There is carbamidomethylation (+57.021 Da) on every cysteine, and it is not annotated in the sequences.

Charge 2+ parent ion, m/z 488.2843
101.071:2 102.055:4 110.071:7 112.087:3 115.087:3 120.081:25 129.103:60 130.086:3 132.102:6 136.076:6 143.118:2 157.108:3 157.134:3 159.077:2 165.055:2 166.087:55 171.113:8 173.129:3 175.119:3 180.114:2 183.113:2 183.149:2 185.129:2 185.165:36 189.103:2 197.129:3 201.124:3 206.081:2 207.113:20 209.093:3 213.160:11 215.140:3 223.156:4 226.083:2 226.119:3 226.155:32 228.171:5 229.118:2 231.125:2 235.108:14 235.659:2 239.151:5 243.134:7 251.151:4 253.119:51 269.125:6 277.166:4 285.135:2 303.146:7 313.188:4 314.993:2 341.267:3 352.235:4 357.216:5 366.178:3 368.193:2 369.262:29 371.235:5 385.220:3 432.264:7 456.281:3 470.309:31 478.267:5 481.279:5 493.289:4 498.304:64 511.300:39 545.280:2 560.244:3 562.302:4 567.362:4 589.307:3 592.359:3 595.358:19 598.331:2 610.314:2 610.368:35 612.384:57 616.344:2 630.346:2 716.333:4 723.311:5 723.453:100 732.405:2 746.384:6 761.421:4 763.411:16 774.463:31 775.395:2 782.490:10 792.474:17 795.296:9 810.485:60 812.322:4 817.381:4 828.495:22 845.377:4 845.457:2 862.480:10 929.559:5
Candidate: LVREPKSF
Assignment confidence: confident, 99%
PTMs: none
Error: -0.9 ppm
Share of listed intensity explained: 60%
Cleavages seen: 7 of 7
Protein match: SAM50-like protein gop-3 (gop-3, P46576)
Residues: 94-101
Protein's organism: Caenorhabditis elegans
Ion assignments: Imm-E at 102.055, Imm-R-NH3 at 112.087, Imm-F at 120.081, y1 at 166.087, a2 at 185.165, b2 at 213.160, internal PK at 226.155, y4-NH3^2 at 231.125, y2-H2O at 235.108, y2 at 253.119, internal PKS at 313.188, a3 at 341.267, b3-NH3 at 352.235, b3 at 369.262, internal VRE at 385.220, a4 at 470.309, y4 at 478.267, b4-NH3 at 481.279, b4 at 498.304, internal REPK at 511.300, a5 at 567.362, b5 at 595.358, b6 at 723.453, y6-NH3 at 746.384, y6 at 763.411, a7 at 782.490, b7-H2O at 792.474, b7 at 810.485, y7-NH3 at 845.457, y7 at 862.480

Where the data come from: This sample is of Caenorhabditis elegans origin. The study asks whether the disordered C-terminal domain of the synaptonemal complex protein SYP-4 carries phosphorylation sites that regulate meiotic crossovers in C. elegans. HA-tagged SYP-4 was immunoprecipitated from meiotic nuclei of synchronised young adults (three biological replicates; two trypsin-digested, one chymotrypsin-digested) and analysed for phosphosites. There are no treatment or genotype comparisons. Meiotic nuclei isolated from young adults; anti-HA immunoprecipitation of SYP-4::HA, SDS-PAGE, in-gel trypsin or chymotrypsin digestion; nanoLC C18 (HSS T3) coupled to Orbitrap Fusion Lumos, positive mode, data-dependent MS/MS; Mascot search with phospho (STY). Conditions of this sample: strain: syp-4::ha(ie29); gfp::cosa-1(meIs8); genotype: HA-tagged SYP-4, GFP-tagged COSA-1; material: meiotic nuclei from germline; time: young adult (48 hours after L1); medium: peptone-enriched nematode growth medium with E. coli OP50; treatment: bait: anti-HA antibody (SYP-4::HA); extract: anti-HA immunoprecipitation, in-gel digestion. The proteins had been digested by chymotrypsin.